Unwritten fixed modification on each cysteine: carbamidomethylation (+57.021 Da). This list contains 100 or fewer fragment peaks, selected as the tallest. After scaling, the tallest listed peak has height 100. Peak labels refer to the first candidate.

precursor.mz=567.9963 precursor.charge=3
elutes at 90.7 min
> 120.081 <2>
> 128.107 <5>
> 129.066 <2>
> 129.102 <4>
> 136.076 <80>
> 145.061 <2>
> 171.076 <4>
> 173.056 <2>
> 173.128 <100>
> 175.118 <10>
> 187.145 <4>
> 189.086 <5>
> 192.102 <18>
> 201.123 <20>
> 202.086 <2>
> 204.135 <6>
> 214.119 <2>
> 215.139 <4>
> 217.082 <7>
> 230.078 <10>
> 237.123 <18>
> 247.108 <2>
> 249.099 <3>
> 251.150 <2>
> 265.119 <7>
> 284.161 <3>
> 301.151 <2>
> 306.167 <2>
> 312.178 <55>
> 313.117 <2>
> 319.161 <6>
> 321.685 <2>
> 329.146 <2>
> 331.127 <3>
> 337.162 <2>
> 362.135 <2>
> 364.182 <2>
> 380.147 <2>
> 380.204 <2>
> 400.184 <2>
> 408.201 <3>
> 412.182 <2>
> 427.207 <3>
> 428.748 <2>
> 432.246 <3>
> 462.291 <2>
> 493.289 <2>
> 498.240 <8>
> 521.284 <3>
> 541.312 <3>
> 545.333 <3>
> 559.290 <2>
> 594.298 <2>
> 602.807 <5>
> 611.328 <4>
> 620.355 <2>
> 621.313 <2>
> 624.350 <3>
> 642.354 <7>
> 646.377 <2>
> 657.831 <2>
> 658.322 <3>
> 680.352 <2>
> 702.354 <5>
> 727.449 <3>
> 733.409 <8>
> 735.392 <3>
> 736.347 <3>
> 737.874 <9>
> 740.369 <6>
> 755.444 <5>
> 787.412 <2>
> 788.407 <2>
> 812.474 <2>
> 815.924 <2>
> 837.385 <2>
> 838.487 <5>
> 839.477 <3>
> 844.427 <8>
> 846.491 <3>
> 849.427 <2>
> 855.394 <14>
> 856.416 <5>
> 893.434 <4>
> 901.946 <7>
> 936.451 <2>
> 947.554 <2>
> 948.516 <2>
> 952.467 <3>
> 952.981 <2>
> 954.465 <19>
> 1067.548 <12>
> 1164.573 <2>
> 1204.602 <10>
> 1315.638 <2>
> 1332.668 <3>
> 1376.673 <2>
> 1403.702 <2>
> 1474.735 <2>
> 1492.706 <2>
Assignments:
y2 +GK	204.135
y3 +D	319.161
y4 +I	432.246
y5 +L	545.333
y6 +T	646.377
y7 +S	733.409
y8 +L	846.491
y9 +T	947.554
b5	541.312
b6 +T	642.354
b6²⁺	321.685
b7 +L	755.444
b8²⁺ +T	428.748
y1-H2O	129.102
y3-H2O	301.151
b6-H2O	624.350
b8-H2O	838.487
b8-NH3	839.477
a7	727.449
Best candidate: LRDGVTLTLSTLIDGK, 0.90
Modified residues: none | Formula: C74H132N20O25 | Error: -0.1 ppm | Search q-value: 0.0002 | Observed mass: 1700.967 Da

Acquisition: The peptides come from proteins digested with trypsin. What were the spectra measured on? Q Exactive HF.